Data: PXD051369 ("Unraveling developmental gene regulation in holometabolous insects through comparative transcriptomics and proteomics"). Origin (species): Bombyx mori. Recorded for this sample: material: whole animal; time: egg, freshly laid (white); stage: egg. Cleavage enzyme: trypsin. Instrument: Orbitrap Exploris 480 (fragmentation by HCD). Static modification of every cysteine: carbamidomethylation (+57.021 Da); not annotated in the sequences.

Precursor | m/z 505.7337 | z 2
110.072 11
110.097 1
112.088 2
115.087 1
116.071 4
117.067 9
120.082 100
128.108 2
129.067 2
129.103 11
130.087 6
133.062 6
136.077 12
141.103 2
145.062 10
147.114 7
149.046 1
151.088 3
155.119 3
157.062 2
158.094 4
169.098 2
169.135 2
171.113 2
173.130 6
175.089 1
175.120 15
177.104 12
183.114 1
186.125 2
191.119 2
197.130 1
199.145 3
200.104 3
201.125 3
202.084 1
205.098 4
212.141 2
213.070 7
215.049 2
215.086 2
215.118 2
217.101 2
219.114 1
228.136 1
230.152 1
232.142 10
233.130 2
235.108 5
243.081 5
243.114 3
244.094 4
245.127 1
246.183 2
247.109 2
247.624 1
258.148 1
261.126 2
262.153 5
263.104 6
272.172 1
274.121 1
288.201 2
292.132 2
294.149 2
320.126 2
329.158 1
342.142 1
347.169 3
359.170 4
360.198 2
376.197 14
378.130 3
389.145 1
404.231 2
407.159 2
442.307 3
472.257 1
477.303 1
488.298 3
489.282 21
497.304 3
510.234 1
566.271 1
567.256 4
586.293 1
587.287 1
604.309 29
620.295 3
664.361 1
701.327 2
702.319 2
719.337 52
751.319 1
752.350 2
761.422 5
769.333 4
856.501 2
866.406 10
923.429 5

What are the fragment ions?
112.088 immonium R-NH3
117.067 a2
120.082 immonium F
145.062 b2
158.094 y1-NH3
175.120 y1
177.104 internal-GF-CO
202.084 internal-NS
205.098 internal-GF
228.136 internal-IN
235.108 internal-FD-CO
245.127 y2-NH3
262.153 y2
263.104 internal-FD
274.121 b3-H2O
292.132 b3
320.126 internal-GFD
359.170 y3-NH3
376.197 y3
378.130 internal-FDD
389.145 b4-H2O
407.159 b4
472.257 y4-NH3
489.282 y4
586.293 y5-H2O
587.287 y5-NH3
604.309 y5
701.327 y6-H2O
719.337 y6
866.406 y7
923.429 y8

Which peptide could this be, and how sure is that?
SGFDDINSR [very high]

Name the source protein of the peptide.
Eukaryotic translation initiation factor 4H (733087, Q0ZB75), residues 9 to 17.

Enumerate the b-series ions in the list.
b2, b3 and b4.

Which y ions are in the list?
y1, y2, y3, y4, y5, y6, y7 and y8.